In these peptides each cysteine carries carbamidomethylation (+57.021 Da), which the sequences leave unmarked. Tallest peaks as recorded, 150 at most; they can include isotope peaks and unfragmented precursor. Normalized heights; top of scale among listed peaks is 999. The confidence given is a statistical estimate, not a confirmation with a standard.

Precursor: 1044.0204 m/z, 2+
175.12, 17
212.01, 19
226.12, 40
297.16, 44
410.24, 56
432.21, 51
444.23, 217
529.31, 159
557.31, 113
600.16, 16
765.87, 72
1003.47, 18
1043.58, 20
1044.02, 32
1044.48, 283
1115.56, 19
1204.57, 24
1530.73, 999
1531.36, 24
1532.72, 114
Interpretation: FPQAIPASACGQGAETVAGVR
Assignment confidence: tentative
Measured neutral mass: 2086.026 Da
Marked peaks:
175.12: y1
1204.57: y12
1530.73: y16
765.87: y16++
444.23: b4
557.31: b5
529.31: a5
1044.02: p++
226.12: int(PQ)
297.16: int(PQA)
410.24: int(PQAI)

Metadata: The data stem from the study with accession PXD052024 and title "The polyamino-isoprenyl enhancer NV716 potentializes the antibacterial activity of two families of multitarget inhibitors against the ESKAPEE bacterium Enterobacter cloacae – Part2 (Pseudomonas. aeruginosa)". The biological source of the sample is Pseudomonas aeruginosa BWHPSA046. Experimental condition: strain: PAO1; material: total cell lysate; extract: streptavidin enrichment of desthiobiotin-clicked proteins. Digestion protease: trypsin. Instrument for these spectra: Q Exactive Plus. Processing: isotope clusters collapsed and converted to charge 1; other peaks left as measured.